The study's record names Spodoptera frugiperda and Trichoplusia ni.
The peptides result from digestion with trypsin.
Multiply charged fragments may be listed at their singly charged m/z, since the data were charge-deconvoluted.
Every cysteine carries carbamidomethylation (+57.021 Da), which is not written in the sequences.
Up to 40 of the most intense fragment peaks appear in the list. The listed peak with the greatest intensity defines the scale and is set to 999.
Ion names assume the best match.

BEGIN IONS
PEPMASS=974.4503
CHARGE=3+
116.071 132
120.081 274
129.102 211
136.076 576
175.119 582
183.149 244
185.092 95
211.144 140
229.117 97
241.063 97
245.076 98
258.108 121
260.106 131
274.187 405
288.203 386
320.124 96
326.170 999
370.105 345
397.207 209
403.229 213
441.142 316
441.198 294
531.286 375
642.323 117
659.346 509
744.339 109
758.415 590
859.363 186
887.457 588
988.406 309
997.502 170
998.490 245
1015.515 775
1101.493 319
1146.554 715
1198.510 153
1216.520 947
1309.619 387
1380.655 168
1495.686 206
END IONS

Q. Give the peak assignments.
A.
175.119 y1+ +R
274.187 y2+ +V
403.229 y3+ +E
531.286 y4+ +Q
659.346 y5+ +Q
758.415 y6+ +V
887.457 y7+ +E
1015.515 y8+ +Q
1146.554 y9+ +M
1309.619 y10+ +Y
1380.655 y11+ +A
1495.686 y12+ +D
744.339 b6+
859.363 b7+ +D
988.406 b8+ +E
1101.493 b9+ +I
1216.520 b10+ +D
642.323 y5-NH3+
997.502 y8-H2O+
998.490 y8-NH3+
211.144 b2-NH3+
1198.510 b10-H2O+
229.117 VE internal
245.076 ED internal
258.108 QE internal
260.106 MQ internal
326.170 IDP internal
397.207 PLDA internal
441.198 DPLD internal
136.076 Imm-Y

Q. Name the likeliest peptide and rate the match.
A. KVEEEEDEIDPLDAYMQEVQQEVR
Assignment confidence: 99%

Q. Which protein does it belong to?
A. Probable ATP-dependent RNA helicase DDX46 (LOC118271814, A0A9R0D888, Spodoptera frugiperda), residues 215 to 238 (not unique: other genes encoding it, 1).

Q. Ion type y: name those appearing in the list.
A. y1, y2, y3, y4, y5, y6, y7, y8, y9, y10, y11 and y12.

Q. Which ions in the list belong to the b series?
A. b6, b7, b8, b9 and b10.